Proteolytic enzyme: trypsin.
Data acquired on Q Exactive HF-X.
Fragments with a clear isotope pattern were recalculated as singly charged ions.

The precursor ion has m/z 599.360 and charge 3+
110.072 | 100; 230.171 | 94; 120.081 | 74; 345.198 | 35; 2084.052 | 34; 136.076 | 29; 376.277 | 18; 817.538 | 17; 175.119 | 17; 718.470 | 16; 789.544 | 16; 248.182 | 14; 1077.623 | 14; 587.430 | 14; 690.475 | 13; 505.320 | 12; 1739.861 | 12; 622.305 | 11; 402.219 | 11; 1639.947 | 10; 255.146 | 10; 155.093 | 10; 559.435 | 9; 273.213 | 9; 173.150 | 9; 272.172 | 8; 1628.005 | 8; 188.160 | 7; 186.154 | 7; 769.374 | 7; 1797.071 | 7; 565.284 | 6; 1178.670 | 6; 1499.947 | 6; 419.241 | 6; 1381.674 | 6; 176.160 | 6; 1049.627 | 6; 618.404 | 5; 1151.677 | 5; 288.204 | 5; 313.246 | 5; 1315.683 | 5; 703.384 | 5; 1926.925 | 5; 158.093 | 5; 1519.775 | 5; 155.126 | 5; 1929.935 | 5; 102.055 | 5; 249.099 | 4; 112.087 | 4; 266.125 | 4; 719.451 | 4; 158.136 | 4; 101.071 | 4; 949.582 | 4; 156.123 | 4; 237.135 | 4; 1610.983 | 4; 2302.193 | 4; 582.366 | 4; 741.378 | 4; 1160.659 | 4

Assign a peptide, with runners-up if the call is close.
(+229.16)-K(+229.16)MVMETIEK(+229.16)
Estimated confidence: high

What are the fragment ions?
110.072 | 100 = ?; 230.171 | 94 = tag ion; 120.081 | 74 = ?; 345.198 | 35 = ?; 2084.052 | 34 = ?; 136.076 | 29 = ?; 376.277 | 18 = y_1; 817.538 | 17 = b_3; 175.119 | 17 = ?; 718.470 | 16 = b_2; 789.544 | 16 = a_3; 248.182 | 14 = ?; 1077.623 | 14 = b_5; 587.430 | 14 = b_1; 690.475 | 13 = a_2; 505.320 | 12 = y_2; 1739.861 | 12 = ?; 622.305 | 11 = ?; 402.219 | 11 = ?; 1639.947 | 10 = ?; 255.146 | 10 = ?; 155.093 | 10 = ?; 559.435 | 9 = a_1; 273.213 | 9 = ?; 173.150 | 9 = ?; 272.172 | 8 = ?; 1628.005 | 8 = ?; 188.160 | 7 = ?; 186.154 | 7 = ?; 769.374 | 7 = ?; 1797.071 | 7 = ?; 565.284 | 6 = ?; 1178.670 | 6 = b_6; 1499.947 | 6 = ?; 419.241 | 6 = ?; 1381.674 | 6 = ?; 176.160 | 6 = ?; 1049.627 | 6 = a_5; 618.404 | 5 = y_3; 1151.677 | 5 = ?; 288.204 | 5 = ?; 313.246 | 5 = ?; 1315.683 | 5 = ?; 703.384 | 5 = ?; 1926.925 | 5 = ?; 158.093 | 5 = ?; 1519.775 | 5 = ?; 155.126 | 5 = ?; 1929.935 | 5 = ?; 102.055 | 5 = imm. E; 249.099 | 4 = ?; 112.087 | 4 = ?; 266.125 | 4 = ?; 719.451 | 4 = y_4; 158.136 | 4 = ?; 101.071 | 4 = ?; 949.582 | 4 = ?; 156.123 | 4 = ?; 237.135 | 4 = ?; 1610.983 | 4 = ?; 2302.193 | 4 = ?; 582.366 | 4 = ?; 741.378 | 4 = ?; 1160.659 | 4 = b_6-H2O

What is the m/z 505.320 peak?
m/z 505.320 corresponds to y_2, i.e. the last 2 residues (EK), charge 1+.

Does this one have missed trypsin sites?
missed=1; after K1.